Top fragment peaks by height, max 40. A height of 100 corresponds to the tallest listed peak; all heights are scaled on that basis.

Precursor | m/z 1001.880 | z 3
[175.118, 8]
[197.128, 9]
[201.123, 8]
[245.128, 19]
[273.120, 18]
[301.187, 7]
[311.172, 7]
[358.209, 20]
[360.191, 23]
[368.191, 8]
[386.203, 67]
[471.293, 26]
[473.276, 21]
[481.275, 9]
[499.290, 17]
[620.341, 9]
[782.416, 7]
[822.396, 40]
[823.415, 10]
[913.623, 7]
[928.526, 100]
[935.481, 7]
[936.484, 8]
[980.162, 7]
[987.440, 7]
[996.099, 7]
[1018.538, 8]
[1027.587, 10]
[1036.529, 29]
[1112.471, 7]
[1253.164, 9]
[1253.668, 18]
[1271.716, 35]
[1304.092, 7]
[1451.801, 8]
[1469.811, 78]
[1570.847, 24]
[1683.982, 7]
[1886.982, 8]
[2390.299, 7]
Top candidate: ISQGIPVYLFSDITPTPFVPFTVSHLK
P(correct): 90%
Modified residues: none
Formula: C145H219N31O38
Calculated monoisotopic mass: 3002.6157 Da
Species: Homo sapiens
Precursor neutral mass: 3002.618 Da
Stretches of unproven order: I1-S2, Q3-G4, P6-I13, P15-T16, P17-F18, P20-K27
Identified fragments:
197.128	int. PV
201.123	b2
245.128	int. PF
273.120	int. SQG
301.187	a3
311.172	b3-H2O
358.209	a4
360.191	int. PVY
368.191	b4-H2O
386.203	b4
471.293	a5
473.276	int. IPVY
481.275	b5-H2O
499.290	b5
620.341	int. PVYLF
928.526	y8
1027.587	y9
1253.164	y22²⁺
1253.668	y22²⁺ isotope
1271.716	y11
1451.801	y13-H2O
1469.811	y13
1570.847	y14
2390.299	y21-H2O

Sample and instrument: The biological material was derived from Homo sapiens. Sample details: material: monocyte culture supernatant (secretome); method: SDS-PAGE in-gel digest, nanoLC-MS/MS Q Exactive HCD, label-free. MS/MS fragmentation: HCD.